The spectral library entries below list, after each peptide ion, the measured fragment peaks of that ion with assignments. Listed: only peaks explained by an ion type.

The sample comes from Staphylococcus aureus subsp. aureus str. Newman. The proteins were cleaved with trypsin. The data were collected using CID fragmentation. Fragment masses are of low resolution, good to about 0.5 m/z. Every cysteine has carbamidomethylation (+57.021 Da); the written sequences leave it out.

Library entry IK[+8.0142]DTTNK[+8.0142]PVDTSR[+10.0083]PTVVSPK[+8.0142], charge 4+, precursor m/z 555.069
#1 409.22/52 b7^2
#2 467.67/207 y13^3
#3 537.20/194 y5
#4 545.67/543 y10^2
#5 618.39/187 y17^3
#6 656.21/159 b18^3
#7 656.84/999 y18^3
#8 700.81/283 y13^2
#9 702.47/93 y19^3
#10 817.54/31 b7
Chance of being right: 99%

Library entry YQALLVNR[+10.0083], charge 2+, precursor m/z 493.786
#1 275.05/87 b2-NH3
#2 292.08/316 b2
#3 299.24/57 y2
#4 346.14/28 b3-NH3
#5 363.19/136 b3
#6 380.33/70 y3-H2O
#7 398.25/152 y3
#8 448.33/39 a4
#9 476.34/281 b4
#10 477.40/22 b4 M+1
#11 484.58/330 precursor-H2O^2
#12 511.37/223 y4
#13 589.34/80 b5
#14 624.46/225 y5
#15 688.35/56 b6
#16 695.51/999 y6
Chance of being right: 99%

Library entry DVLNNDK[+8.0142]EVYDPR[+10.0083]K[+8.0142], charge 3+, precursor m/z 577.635
#1 187.11/141 a2
#2 215.05/84 b2
#3 398.46/87 y6^2
#4 418.28/518 y3
#5 506.31/610 y12^3
#6 533.40/77 y4
#7 539.36/217 b5-NH3 or y13^3
#8 696.44/160 y5
#9 702.45/641 y11^2
#10 758.80/999 y12^2
#11 936.54/145 b8
Chance of being right: 99%